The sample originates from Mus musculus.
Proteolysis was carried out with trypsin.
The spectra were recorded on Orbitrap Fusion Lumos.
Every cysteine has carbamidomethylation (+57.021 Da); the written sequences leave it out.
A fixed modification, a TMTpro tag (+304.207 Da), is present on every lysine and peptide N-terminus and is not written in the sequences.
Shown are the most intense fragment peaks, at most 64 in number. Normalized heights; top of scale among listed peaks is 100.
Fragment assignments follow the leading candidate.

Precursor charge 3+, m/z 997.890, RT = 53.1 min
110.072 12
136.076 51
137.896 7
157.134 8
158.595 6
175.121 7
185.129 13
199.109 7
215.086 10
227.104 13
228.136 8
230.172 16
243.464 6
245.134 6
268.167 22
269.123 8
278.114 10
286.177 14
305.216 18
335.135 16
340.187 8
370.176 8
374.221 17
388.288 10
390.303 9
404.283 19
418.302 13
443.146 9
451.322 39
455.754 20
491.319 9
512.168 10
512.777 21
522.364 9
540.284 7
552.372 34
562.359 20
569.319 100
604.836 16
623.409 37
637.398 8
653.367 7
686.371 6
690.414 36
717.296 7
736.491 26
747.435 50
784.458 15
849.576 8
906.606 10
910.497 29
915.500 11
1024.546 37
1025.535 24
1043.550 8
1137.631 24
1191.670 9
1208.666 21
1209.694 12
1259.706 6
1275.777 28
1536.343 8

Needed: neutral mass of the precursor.
2990.648 Da; that is (m/z − 1.00728) times 3.

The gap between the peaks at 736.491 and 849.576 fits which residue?
Delta = 113.085; match: leucine or isoleucine (L/I) (residue mass 113.084).

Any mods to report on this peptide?
None to report.

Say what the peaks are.
136.076 = Y immonium; 157.134 = int LA-CO; 185.129 = int LA; 228.136 = int NL; 245.134 = int LM; 268.167 = int LAT-H2O; 269.123 = int PGN; 278.114 = int YN; 286.177 = int LAT; 305.216 = intact tag; 335.135 = int GYN; 370.176 = int PGNT; 404.283 = b1; 451.322 = y1; 491.319 = b2; 540.284 = int PGNTGL; 552.372 = y2; 562.359 = b3; 623.409 = y3; 690.414 = b4; 736.491 = y4; 747.435 = b5; 849.576 = y5; 906.606 = y6; 910.497 = b6; 1024.546 = b7; 1137.631 = b8; 1208.666 = b9; 1275.777 = y10

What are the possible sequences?
VSAQGYNLALMTYPGNTGLLATK
Confidence: 0.99

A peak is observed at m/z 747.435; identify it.
The peak at m/z 747.435 is assigned to b5, which represents the first 5 residues (VSAQG), charge 1+.

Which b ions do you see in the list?
b1, b2, b3, b4, b5, b6, b7, b8 and b9.